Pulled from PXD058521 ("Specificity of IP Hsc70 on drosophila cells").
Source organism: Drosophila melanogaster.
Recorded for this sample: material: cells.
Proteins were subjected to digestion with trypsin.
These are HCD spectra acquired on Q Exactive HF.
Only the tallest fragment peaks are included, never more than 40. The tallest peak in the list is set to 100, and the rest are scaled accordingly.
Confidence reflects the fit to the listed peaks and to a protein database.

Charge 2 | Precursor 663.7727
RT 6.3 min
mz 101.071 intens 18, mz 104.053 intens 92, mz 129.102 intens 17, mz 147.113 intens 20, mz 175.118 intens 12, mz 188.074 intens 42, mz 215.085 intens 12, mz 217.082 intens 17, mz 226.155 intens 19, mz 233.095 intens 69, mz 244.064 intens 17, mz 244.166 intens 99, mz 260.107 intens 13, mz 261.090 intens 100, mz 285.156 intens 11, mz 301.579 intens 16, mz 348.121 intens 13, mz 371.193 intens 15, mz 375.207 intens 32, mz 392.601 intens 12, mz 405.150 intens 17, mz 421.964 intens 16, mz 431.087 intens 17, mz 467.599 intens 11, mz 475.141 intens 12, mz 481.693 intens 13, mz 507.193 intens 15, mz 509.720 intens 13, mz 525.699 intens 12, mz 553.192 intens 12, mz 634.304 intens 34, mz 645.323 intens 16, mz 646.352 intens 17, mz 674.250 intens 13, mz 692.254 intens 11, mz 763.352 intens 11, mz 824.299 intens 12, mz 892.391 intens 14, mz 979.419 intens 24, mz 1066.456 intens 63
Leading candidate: MESSEEMQMPK, probability 99%
Theoretical neutral mass: 1325.5302 Da
Precursor error: +0.5 ppm
Explained intensity: 65%
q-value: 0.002
Observed mass: 1325.531 Da
Order not fixed by the main ion series: M1-E2, M7-Q8
Peak identities:
261.090,b2
244.166,y2
104.053,imm M
233.095,a2
1066.456,y9
634.304,y5
375.207,y3
979.419,y8
147.113,y1
226.155,y2-18
101.071,imm Q
129.102,y1-18
217.082,internal ES
892.391,y7
348.121,b3
260.107,internal MQ
763.352,y6